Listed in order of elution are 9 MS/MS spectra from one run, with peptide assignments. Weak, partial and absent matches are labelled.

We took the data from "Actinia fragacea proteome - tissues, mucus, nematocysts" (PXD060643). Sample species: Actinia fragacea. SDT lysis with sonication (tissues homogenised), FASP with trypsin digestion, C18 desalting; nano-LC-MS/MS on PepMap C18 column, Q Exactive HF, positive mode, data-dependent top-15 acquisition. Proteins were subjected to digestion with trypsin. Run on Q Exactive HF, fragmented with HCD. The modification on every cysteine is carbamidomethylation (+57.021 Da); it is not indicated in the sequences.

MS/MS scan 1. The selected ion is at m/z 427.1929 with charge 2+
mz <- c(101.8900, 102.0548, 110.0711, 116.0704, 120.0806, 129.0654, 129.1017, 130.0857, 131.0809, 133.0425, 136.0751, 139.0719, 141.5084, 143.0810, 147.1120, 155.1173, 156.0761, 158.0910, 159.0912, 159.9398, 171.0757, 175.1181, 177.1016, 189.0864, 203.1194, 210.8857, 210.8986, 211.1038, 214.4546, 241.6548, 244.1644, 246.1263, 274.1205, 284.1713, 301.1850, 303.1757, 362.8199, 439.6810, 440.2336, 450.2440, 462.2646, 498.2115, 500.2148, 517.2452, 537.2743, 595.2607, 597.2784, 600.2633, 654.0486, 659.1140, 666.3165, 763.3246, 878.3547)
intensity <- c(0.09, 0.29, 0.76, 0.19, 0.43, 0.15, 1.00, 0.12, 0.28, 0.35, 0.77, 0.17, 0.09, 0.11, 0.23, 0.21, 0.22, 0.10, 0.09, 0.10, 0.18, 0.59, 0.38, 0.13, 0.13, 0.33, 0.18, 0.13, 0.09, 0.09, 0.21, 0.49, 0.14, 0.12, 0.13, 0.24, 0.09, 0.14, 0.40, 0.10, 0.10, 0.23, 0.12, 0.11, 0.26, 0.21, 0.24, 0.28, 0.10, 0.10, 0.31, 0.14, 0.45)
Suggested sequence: not identified

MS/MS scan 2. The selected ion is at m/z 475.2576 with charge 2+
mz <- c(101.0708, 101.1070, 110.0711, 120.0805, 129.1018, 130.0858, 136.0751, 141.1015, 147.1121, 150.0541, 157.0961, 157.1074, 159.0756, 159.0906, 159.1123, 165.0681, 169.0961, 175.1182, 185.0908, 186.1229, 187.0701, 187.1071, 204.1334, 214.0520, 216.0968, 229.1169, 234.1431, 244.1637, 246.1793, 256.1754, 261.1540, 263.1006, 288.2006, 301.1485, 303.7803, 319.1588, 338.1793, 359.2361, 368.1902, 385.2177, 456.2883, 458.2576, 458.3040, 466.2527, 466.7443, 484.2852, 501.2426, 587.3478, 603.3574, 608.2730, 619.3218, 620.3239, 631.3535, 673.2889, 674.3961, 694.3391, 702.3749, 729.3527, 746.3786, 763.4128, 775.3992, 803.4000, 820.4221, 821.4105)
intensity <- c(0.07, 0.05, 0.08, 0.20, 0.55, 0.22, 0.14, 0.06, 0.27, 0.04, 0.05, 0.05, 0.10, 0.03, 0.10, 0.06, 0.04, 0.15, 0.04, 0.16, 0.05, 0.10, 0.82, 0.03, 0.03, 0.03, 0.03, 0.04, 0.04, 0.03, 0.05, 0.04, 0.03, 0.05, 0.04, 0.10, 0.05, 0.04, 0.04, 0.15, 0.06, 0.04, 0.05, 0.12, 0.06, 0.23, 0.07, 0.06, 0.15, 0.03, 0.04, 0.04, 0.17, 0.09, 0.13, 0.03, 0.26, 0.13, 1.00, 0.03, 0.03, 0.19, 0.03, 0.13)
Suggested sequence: RVEVFDGK
Match probability: 0.99
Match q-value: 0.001 | Order taken from the database: R1-V2
Peak annotations:
  147.1121 y1 +K
  204.1334 y2 +G
  319.1588 y3 +D
  694.3391 y6 +EVF
  256.1754 b2 +RV
  385.2177 b3 +E
  484.2852 b4 +V
  631.3535 b5 +F
  746.3786 b6 +D
  803.4000 b7 +G
  129.1018 y1-H2O
  130.0858 y1-NH3
  186.1229 y2-H2O
  187.1071 y2-NH3
  301.1485 y3-H2O
  775.3992 y7-H2O
  368.1902 b3-NH3
  729.3527 b6-NH3
  456.2883 a4
  603.3574 a5
  466.2527 parent-H2O^2
  466.7443 parent-NH3^2
  229.1169 int(VE)
  263.1006 int(FD)
  101.1070 imm(K)
  120.0805 imm(F)

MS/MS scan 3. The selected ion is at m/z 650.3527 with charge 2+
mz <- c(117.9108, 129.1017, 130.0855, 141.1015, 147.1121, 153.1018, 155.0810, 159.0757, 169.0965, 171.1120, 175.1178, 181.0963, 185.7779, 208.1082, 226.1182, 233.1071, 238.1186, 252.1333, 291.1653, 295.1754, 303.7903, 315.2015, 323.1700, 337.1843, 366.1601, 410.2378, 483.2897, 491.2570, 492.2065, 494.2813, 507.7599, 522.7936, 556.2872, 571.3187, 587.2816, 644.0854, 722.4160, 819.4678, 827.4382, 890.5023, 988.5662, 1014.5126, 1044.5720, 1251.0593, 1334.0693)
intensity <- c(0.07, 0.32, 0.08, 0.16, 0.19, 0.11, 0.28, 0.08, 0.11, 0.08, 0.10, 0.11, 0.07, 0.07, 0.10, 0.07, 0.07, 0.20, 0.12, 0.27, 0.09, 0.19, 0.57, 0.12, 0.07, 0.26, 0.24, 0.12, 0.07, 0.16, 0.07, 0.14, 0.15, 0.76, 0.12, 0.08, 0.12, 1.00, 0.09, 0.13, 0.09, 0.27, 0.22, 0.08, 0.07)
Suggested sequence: unassigned

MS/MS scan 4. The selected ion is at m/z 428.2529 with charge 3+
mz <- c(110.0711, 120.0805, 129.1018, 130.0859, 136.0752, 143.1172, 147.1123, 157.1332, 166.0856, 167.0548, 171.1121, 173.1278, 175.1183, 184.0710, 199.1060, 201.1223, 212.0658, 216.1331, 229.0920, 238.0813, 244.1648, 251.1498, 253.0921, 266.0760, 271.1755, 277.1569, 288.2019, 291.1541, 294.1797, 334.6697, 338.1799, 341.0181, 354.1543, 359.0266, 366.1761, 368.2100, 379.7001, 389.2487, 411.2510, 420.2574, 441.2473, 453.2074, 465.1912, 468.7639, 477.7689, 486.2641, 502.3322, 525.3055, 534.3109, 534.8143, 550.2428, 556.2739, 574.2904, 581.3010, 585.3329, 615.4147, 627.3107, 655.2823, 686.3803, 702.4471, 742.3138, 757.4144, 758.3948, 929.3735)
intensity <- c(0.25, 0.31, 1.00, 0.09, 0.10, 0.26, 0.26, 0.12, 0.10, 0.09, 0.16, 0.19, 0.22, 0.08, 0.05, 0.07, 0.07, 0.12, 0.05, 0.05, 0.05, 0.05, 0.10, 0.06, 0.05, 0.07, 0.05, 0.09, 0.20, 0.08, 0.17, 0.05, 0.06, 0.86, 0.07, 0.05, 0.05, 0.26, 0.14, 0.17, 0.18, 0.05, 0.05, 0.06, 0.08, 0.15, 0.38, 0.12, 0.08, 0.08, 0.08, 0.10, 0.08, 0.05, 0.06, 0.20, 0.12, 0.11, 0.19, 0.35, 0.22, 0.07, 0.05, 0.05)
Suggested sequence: KSLDLFRLYK
Match probability: 0.90
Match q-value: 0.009 | Order taken from the database: K1-S2, L5-Y9
Peak annotations:
  147.1123 y1 +K
  420.2574 y6^2
  477.7689 y7^2 +D
  534.3109 y8^2 +L
  216.1331 b2 +KS
  129.1018 y1-H2O
  130.0859 y1-NH3
  468.7639 y7-H2O^2
  525.3055 y8-H2O^2
  199.1060 b2-NH3
  686.3803 b6-H2O
  120.0805 imm(F)
  136.0752 imm(Y)
  534.8143 y8^2+i

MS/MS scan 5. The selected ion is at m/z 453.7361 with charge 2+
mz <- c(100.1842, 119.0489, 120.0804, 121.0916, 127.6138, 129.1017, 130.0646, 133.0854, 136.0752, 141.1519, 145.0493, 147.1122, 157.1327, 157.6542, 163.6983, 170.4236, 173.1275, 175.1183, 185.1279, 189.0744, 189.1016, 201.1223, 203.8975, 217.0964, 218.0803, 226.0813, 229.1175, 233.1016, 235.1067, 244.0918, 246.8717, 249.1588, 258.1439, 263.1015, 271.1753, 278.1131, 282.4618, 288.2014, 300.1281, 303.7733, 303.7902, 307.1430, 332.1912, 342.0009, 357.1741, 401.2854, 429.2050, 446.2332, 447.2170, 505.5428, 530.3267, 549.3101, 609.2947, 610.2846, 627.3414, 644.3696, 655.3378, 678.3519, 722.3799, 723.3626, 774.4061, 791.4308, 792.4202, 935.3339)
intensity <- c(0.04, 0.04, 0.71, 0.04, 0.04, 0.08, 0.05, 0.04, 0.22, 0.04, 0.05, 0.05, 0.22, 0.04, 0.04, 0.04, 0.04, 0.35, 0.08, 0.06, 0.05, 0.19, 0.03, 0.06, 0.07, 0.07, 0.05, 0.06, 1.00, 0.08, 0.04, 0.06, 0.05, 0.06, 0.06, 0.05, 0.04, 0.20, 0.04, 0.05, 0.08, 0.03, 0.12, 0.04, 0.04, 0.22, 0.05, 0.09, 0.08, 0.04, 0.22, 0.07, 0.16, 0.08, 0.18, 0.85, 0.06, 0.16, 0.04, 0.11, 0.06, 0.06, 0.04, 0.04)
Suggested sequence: not identified

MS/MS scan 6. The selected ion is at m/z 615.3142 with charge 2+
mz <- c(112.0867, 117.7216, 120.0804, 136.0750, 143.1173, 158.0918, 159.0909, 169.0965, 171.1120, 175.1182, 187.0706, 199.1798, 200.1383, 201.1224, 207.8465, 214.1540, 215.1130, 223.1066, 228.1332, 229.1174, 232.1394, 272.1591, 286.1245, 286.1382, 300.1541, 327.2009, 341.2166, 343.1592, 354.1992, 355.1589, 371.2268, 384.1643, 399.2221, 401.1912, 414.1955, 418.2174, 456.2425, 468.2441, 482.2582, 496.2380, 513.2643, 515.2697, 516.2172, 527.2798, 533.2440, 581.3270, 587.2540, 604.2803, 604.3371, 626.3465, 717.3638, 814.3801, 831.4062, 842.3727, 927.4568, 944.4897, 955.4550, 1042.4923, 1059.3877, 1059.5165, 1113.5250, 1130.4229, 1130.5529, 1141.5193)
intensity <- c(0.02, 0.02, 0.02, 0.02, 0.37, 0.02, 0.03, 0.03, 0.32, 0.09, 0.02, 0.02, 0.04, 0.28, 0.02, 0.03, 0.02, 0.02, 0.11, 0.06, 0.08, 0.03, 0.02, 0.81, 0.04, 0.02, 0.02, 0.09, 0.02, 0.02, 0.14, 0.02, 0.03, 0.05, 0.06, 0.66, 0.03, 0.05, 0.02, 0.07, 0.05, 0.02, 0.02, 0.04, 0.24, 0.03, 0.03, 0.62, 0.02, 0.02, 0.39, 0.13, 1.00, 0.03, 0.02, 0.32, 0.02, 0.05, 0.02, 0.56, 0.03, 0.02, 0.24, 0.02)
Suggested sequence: VADINLADWGR
Match probability: 0.99
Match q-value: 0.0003 | Order taken from the database: none
Peak annotations:
  175.1182 y1 +R
  232.1394 y2 +G
  418.2174 y3 +W
  533.2440 y4 +D
  604.2803 y5 +A
  717.3638 y6 +L
  831.4062 y7 +N
  944.4897 y8 +I
  1059.5165 y9 +D
  1130.5529 y10 +A
  171.1120 b2 +VA
  286.1382 b3 +D
  399.2221 b4 +I
  513.2643 b5 +N
  626.3465 b6 +L
  158.0918 y1-NH3
  215.1130 y2-NH3
  401.1912 y3-NH3
  516.2172 y4-NH3
  587.2540 y5-NH3
  814.3801 y7-NH3
  927.4568 y8-NH3
  1042.4923 y9-NH3
  1113.5250 y10-NH3
  496.2380 b5-NH3
  143.1173 a2
  371.2268 a4
  187.0706 int(AD)
  200.1383 int(IN-CO)
  201.1224 int(DI-CO)
  228.1332 int(IN)
  229.1174 int(DI)
  300.1541 int(ADI)
  341.2166 int(INL)
  343.1592 int(DIN)
  414.1955 int(ADIN)
  456.2425 int(DINL)
  112.0867 imm(R-NH3)
  159.0909 imm(W)

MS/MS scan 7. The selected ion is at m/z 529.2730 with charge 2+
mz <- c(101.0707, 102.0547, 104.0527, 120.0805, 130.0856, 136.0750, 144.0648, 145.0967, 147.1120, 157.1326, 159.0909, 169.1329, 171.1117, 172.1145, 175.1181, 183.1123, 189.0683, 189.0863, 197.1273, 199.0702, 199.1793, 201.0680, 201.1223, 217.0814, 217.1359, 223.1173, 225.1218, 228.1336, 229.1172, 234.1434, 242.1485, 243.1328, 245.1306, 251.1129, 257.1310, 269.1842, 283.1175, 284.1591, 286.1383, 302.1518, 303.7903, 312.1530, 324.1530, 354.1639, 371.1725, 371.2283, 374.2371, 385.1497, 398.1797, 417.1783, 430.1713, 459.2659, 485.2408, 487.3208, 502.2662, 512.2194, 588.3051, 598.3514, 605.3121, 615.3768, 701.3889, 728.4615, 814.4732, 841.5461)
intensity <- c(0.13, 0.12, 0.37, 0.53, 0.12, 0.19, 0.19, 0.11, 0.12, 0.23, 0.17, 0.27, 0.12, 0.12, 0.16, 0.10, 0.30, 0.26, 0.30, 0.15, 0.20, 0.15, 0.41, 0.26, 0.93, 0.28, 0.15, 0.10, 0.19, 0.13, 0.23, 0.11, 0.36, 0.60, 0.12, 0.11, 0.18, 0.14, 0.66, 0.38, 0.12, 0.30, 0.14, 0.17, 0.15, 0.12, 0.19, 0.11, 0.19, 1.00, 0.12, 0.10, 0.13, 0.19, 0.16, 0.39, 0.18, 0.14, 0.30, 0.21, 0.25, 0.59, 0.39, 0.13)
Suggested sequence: [Gln->pyro-Glu]-QIEVLEESK
Match probability: 0.90
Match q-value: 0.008 | Order taken from the database: Q1-I2, L5-E7
Peak annotations:
  147.1120 y1 +K
  234.1434 y2 +S
  605.3121 y5 +LEE
  225.1218 b2 +[Gln->pyro-Glu]-QI
  354.1639 b3 +E
  130.0856 y1-NH3
  197.1273 a2
  101.0707 imm(Q)
  102.0547 imm(E)

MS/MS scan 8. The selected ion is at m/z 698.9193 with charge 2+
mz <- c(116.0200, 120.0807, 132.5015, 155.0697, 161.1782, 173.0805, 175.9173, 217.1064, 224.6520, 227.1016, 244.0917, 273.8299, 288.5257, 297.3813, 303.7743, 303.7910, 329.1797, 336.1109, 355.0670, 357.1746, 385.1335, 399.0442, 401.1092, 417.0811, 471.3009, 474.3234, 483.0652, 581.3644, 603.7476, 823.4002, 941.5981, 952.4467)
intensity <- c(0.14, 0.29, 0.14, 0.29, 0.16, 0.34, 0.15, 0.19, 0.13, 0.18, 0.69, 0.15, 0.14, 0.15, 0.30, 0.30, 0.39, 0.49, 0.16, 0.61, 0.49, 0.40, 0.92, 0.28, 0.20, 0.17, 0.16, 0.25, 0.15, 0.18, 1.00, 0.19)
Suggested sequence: DAGLVPSAVLIITK
Match probability: 0.90
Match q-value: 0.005 | Order taken from the database: D1-G3, P6-L10, I11-K14
Peak annotations:
  474.3234 y4
  941.5981 y9
  471.3009 y9^2
  244.0917 b3 +DAG
  357.1746 b4 +L
  329.1797 a4
  581.3644 int(PSAVLI)

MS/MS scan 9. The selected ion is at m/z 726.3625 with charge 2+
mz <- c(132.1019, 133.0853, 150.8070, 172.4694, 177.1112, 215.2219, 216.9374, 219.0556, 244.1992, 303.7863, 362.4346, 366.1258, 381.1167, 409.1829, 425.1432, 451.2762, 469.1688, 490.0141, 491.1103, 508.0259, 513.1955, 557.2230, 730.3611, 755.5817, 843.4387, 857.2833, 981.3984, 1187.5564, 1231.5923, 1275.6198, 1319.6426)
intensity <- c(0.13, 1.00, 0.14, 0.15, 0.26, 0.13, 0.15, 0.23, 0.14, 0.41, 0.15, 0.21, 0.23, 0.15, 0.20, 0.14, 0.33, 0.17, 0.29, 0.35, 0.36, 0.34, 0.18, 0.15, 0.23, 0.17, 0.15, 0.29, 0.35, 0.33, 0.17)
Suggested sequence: no reliable match